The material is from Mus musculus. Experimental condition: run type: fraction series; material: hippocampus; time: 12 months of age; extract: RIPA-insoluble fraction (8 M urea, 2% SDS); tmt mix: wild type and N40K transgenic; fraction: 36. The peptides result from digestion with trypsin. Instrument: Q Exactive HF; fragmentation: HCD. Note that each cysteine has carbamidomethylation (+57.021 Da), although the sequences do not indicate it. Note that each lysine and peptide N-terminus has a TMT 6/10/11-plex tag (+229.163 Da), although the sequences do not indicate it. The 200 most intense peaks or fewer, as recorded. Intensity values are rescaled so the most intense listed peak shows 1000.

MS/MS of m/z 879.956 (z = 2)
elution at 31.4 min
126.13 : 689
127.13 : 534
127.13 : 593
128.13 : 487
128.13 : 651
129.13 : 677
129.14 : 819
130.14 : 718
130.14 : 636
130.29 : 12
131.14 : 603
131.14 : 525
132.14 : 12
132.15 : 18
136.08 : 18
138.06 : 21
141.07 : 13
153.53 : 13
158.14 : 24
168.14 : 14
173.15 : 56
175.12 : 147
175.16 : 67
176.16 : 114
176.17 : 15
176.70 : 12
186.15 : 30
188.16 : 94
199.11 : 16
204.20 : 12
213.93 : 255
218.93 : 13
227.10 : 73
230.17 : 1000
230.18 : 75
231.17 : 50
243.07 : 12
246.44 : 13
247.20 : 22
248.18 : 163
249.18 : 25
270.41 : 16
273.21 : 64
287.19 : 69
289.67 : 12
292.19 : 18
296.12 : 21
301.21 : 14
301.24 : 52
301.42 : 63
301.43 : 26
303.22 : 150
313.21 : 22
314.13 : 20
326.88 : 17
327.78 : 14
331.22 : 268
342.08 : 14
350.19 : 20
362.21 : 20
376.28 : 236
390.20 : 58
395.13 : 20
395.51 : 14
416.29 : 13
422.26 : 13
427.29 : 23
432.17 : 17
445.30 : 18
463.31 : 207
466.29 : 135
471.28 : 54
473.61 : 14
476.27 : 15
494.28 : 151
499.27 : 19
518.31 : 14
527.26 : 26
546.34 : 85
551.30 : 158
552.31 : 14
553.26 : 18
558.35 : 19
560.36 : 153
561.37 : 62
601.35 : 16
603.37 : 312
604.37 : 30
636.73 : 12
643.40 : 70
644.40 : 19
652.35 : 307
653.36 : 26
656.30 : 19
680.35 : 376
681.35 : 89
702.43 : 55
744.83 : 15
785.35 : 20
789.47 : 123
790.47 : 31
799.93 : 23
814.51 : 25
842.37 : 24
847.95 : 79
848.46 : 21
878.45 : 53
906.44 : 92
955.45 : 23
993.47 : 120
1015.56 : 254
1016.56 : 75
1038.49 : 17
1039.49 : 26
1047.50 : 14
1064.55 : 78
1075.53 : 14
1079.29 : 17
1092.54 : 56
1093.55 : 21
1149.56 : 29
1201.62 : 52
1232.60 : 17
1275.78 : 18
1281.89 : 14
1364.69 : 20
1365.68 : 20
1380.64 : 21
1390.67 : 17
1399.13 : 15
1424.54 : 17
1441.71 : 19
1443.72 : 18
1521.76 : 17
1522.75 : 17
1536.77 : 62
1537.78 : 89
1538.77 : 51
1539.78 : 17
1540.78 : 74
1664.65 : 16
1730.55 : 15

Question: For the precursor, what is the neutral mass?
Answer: A neutral mass of 1757.897 Da follows from (m/z − 1.00728) × 2.

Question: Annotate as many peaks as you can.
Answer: 126.13 [reporter ion] | 127.13 [reporter ion] | 127.13 [reporter ion] | 128.13 [reporter ion] | 128.13 [reporter ion] | 129.13 [reporter ion] | 129.14 [reporter ion] | 130.14 [reporter ion] | 130.14 [reporter ion] | 131.14 [reporter ion] | 131.14 [reporter ion] | 132.14 [reporter ion 13C] | 132.15 [reporter ion 13C] | 136.08 [immonium Y] | 230.17 [cleaved tag] | 231.17 [cleaved tag 13C] | 296.12 [int(PES-18)] | 303.22 [a1] | 314.13 [int(PES)] | 331.22 [b1] | 376.28 [y1] | 445.30 [y2-18] | 463.31 [y2] | 466.29 [a2] | 476.27 [b2-18] | 494.28 [b2] | 546.34 [y3-64] | 551.30 [b3] | 552.31 [b3 13C] | 603.37 [y4-64] | 604.37 [y4-64 13C] | 652.35 [a4] | 653.36 [a4 13C] | 680.35 [b4] | 681.35 [b4 13C] | 702.43 [y5-64] | 789.47 [y6-64] | 790.47 [y6-64 13C] | 847.95 [precursor-64^2] | 848.46 [precursor-64^2 13C] | 878.45 [a6] | 906.44 [b6] | 993.47 [b7] | 1015.56 [y8-64] | 1016.56 [y8-64 13C] | 1064.55 [a8] | 1092.54 [b8] | 1093.55 [b8 13C] | 1149.56 [b9] | 1201.62 [y10-64] | 1232.60 [b10-64] | 1364.69 [y11-64] | 1365.68 [y11-64 13C]

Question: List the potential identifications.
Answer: TYGEPESVGM[Oxidation]SK
Probability: 0.99